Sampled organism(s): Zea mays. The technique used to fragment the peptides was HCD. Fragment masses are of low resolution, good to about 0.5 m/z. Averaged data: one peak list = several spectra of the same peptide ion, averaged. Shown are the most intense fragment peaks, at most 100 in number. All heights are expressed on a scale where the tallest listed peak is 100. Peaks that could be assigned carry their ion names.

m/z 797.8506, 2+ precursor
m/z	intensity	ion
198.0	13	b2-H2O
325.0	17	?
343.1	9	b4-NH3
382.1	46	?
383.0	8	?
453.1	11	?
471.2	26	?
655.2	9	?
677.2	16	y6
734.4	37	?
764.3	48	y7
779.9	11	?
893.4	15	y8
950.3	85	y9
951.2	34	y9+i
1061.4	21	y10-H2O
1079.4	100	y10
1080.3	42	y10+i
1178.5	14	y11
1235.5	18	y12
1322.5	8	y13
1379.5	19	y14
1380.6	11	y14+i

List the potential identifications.
QSGSGVEGESSNATER
P(correct): 99%

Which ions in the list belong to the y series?
y6, y7, y8, y9, y10, y11, y12, y13 and y14.